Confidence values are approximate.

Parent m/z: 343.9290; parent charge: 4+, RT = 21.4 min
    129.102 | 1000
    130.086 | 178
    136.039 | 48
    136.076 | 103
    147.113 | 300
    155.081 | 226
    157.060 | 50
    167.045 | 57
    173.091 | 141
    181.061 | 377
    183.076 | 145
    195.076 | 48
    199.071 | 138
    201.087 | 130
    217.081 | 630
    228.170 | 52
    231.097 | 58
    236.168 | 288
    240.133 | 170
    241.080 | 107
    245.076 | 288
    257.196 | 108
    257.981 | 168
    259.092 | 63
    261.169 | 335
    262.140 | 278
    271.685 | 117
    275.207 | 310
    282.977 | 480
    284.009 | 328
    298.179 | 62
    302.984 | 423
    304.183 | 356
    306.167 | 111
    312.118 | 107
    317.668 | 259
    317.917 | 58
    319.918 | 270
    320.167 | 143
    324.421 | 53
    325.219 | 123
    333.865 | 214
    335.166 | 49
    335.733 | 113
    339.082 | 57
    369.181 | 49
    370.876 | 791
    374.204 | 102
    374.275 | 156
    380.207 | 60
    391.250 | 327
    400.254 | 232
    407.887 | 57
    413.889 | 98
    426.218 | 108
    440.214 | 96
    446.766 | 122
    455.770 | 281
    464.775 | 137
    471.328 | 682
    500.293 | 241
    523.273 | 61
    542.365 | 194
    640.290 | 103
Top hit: DEEAEEKAPVKK
Assignment confidence: secure
PTMs: none
Formula: C58H97N15O23
Calculated mass: 1371.6882 Da
Precursor mass error: -0.9 ppm
Share of listed intensity explained: 45%
Bond coverage: 10 of 11
Protein match: Nucleophosmin (NPM1, P06748)
Species: Homo sapiens
Order taken from the database: D1-E2
Annotation:
mz,ion
147.113,y1
275.207,y2
374.275,y3
471.328,y4
236.168,y4^2+
542.365,y5
271.685,y5^2+
335.733,y6^2+
400.254,y7^2+
464.775,y8^2+
500.293,y9^2+
333.865,y9^3+
245.076,b2
129.102,y1-H2O
130.086,y1-NH3
257.196,y2-H2O
391.250,y7-H2O^2+
455.770,y8-H2O^2+
217.081,a2

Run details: The sample comes from Homo sapiens. The fragmentation method was HCD.